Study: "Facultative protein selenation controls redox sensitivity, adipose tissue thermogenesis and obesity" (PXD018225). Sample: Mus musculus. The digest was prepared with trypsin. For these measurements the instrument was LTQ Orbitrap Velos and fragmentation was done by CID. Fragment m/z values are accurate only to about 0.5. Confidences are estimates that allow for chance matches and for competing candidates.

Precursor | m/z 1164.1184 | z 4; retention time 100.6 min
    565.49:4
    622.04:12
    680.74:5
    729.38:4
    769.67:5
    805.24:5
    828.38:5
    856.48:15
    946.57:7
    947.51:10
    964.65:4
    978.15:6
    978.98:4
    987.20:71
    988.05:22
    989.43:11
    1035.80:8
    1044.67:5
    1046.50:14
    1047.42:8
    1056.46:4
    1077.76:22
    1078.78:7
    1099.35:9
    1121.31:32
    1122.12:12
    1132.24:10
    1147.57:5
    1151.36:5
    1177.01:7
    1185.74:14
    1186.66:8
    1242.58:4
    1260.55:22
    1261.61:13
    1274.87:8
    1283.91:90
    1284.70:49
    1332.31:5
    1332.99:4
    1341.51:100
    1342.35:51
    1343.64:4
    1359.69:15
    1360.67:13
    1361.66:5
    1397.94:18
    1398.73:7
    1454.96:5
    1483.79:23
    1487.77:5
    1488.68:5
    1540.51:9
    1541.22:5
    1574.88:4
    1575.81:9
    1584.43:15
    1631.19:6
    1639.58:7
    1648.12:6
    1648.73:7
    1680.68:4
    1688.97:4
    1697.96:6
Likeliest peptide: [+229.1629]-SSIGQNMVTIVQSNGNLDPVESPEGYVAFSK[+229.1629]PTEVSGK[+229.1629] (prob. 99%)
Modifications: a TMT 6/10/11-plex tag on the N-terminus, a TMT 6/10/11-plex tag on K31 and a TMT 6/10/11-plex tag on K38; Formula: C195[13C]12H333N48[15N]3O67S; Monoisotopic mass: 4652.4252 Da; Precursor mass error: +4.1 ppm; Explained intensity: 60%; Backbone bonds with an ion: 16 of 37; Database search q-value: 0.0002; Protein: Transferrin receptor protein 1 (Tfrc, Q62351); Protein positions: 196-233; Residues whose order the peaks leave open: S1-M7, P19-V20, P23-K31, P32-K38
Assignments: y21++ = 1341.51; y20++ = 1283.91; b17++ = 987.20; y17++ = 1121.31; b10 = 1260.55; y16++ = 1077.76; y22++ = 1397.94; b11 = 1359.69; y20+++ = 856.48; y18++ = 1185.74; b8 = 1046.50; b10 13C = 1261.61; b11 13C = 1360.67; y24+++ = 989.43; y28+++ = 1132.24; b7 = 947.51; y25++ = 1540.51; b8 13C = 1047.42; y7 = 946.57; y27++ = 1648.12; b9 = 1147.57; b12 = 1487.77; b12 13C = 1488.68; y23++ = 1454.96; b13 = 1574.88; b10-H2O = 1242.58